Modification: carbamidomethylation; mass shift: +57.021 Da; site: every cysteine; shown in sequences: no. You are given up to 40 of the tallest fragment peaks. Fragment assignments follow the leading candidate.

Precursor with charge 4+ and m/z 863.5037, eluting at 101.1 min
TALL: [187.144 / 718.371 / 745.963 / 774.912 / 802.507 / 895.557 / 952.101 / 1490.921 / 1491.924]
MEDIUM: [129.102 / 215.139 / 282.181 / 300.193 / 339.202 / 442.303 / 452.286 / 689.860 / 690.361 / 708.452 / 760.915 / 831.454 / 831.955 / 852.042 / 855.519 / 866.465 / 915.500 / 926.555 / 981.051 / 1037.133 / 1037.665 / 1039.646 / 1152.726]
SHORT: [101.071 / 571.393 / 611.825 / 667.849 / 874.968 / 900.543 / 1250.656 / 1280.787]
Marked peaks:
y13^2: 745.96
y13 13C: 1491.92
y13: 1490.92
a2: 187.14
b13^2: 718.37
b14^2: 774.91
y17^2: 952.10
y14^2: 802.51
y16^2: 895.56
y8: 926.56
PLQ internal: 339.20
y9: 1039.65
y7: 855.52
IPLQ internal: 452.29
b2: 215.14
b12^2 13C: 690.36
b4: 442.30
b15^2 13C: 831.96
b12^2: 689.86
y6: 708.45
y10: 1152.73
b15^2: 831.45
LSV-18 internal: 282.18
LSV internal: 300.19
b18^2: 981.05
b17-18^2: 915.50
y15^2: 852.04
b16-17^2: 866.47
b16^2: 874.97
immonium Q: 101.07
b11: 1250.66
y11: 1280.79
y5: 571.39
Candidate: TIKVPHSVDCLQGILSVIPLQLLAFHLAVLR 99%
PTMs: only the fixed ones
Elemental formula: C160H268N42O40S
Mass error: -2.7 ppm
Protein match: Glutamine--fructose-6-phosphate aminotransferase [isomerizing] 1 (GFPT1, Q06210)
Precursor neutral mass: 3449.986 Da
Order not shown by the fragments: T1-I2, K3-V4, P5-L11, P19-L20, L27-R31

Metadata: The sample under study is from Homo sapiens. Tryptic digests of Jurkat lysates; K-GG peptide immunoprecipitation with crosslinked antibody; offline basic reversed-phase fractionation (8 fractions) for SILAC samples; LC-MS/MS on Q Exactive. The sample: extract: K-GG peptide immunoprecipitation; dose: 15 mg protein input. Protein cleavage by trypsin. Acquired with HCD fragmentation.